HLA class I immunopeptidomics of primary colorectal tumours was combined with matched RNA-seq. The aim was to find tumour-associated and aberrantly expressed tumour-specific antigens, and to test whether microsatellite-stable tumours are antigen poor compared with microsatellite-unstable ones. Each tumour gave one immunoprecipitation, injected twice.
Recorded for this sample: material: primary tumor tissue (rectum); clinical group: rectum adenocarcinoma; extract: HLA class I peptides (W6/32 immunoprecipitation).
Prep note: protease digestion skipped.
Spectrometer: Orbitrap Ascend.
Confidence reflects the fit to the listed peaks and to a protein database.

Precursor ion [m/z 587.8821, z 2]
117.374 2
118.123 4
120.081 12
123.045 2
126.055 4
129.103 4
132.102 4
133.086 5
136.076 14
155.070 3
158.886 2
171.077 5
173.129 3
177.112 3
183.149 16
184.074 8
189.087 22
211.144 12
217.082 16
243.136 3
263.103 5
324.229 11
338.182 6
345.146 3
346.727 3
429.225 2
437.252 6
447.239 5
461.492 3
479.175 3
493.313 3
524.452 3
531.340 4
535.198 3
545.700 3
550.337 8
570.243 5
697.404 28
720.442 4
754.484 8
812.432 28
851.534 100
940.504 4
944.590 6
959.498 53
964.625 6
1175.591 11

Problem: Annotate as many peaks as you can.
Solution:
132.102 y1
183.149 a2
211.144 b2
324.229 b3
493.313 int PPGLK
531.340 y10^2+
754.484 y7
851.534 y8
944.590 b9
964.625 y9

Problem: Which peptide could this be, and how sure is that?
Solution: {"LPLPPGLKQVL": 0.99}
Further peaks fit a co-eluting peptide: SEFDFIVRY, 2+, precursor 588.29. Ions: b2 217.082, y2 338.182, y3 437.252, b4 479.175, y4 550.337, y5 697.404, y6 812.432, y7 959.498